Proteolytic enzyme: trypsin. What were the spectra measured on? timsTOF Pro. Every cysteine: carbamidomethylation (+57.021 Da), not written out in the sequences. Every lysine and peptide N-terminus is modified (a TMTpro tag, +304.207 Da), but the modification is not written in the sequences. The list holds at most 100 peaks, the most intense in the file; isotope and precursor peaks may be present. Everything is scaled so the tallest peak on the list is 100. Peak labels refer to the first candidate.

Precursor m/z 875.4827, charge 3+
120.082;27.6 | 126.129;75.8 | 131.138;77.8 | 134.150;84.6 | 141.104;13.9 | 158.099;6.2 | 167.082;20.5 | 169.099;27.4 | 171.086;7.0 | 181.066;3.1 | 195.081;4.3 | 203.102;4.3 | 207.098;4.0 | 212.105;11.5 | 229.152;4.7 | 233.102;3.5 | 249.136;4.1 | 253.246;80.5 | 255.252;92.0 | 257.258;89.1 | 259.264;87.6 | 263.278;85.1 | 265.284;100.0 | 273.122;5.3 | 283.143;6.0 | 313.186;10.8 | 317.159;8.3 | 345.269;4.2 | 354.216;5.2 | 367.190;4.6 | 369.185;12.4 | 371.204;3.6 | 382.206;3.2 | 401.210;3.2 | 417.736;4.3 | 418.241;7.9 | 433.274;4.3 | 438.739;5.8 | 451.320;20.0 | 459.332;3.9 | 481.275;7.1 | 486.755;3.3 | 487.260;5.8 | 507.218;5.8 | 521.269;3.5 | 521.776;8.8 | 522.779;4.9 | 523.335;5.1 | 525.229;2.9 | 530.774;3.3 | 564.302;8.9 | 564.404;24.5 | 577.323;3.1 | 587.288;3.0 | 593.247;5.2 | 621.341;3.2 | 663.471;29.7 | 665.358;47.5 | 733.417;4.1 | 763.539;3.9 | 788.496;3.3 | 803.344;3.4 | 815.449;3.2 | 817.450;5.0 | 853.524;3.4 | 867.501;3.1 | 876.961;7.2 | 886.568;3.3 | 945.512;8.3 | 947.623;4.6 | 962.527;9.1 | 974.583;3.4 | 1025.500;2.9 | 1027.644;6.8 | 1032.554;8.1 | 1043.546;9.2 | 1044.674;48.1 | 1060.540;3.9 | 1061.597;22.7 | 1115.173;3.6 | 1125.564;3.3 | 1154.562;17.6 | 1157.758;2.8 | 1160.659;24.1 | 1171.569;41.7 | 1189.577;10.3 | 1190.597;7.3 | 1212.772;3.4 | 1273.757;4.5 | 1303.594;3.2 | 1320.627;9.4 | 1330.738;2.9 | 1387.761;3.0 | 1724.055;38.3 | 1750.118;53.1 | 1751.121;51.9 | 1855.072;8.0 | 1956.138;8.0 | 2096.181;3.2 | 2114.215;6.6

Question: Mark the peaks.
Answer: 451.320 y_1 +K, 564.404 y_2 +L, 663.471 y_3 +V, 947.623 y_6 +ANV, 1044.674 y_7 +P, 1157.758 y_8 +I, 433.274 b_1 +Q, 665.358 b_3 +MT, 1060.540 b_7, 1189.577 b_8 +E, 1320.627 b_9 +M, 1027.644 y_7-NH3, 1171.569 b_8-H2O, 1303.594 b_9-NH3, 1032.554 a_7, 313.186 internal NVV, 382.206 internal PANV, 481.275 internal PANVV, 525.229 internal PNPSE, 120.082 imm(F), 126.129 reporter ion, 131.138 reporter ion, 134.150 reporter ion

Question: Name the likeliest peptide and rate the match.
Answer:
1. QMTPNPSEMFIPANVVLK (high)

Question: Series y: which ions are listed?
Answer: y1, y2, y3, y6, y7 and y8.

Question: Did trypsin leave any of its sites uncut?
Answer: No missed sites.

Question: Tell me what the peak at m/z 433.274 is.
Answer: The identity of the m/z 433.274 peak is b_1: the first residue (Q), charge 1+.